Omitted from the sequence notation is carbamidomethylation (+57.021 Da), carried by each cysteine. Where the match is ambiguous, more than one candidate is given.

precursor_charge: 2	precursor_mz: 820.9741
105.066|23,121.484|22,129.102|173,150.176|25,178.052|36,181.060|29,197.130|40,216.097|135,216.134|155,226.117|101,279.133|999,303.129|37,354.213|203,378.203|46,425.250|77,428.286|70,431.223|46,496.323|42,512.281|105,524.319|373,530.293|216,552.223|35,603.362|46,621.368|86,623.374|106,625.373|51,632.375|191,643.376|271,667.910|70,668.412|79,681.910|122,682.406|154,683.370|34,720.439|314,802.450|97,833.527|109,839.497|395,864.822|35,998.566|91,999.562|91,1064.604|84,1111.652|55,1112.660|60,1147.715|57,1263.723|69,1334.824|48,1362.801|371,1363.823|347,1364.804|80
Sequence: SQSKVLPVPQKAVPY
Probability: 0.99
Modified residues: none
Formula: C76H125N19O21
Precursor error: +2.4 ppm
Cleavages seen: 9 of 14
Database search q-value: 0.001
Source protein: Beta-casein (CSN2, P02666)
Protein positions: 181-195
Residues whose order the peaks leave open: S1-Q2, P7-V8, P9-Q10, K11-A12, P14-Y15
Peak labels: 279.133: y2+; 839.497: b8+; 524.319: internal PQKAV; 1362.801: b13+; 643.376: b6+; 530.293: b5+; 354.213: internal PQK; 632.375: b12++; 216.134: internal SK; 682.406: b13++ M+1; 216.097: b2+; 681.910: b13++; 623.374: b12-H2O++; 512.281: b5-H2O+; 226.117: internal PQ; 802.450: y7+; 999.562: y9+ M+1; 998.566: y9+; 621.368: internal PVPQKA; 1064.604: b10+; 425.250: internal PQKA; 428.286: internal SKVL; 1263.723: b12+; 1112.660: y10+ M+1; 1111.652: y10+; 625.373: b6-H2O+; 378.203: y3+; 431.223: b4+; 197.130: internal PV; 303.129: b3+

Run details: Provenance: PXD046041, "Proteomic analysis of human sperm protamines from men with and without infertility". The sample derives from Homo sapiens. Sample details: material: sperm; extract: acid-extracted protamines, gel bands of protamine 1 and 2. Protein digestion was performed with chymotrypsin. Instrument used: Orbitrap Fusion Lumos.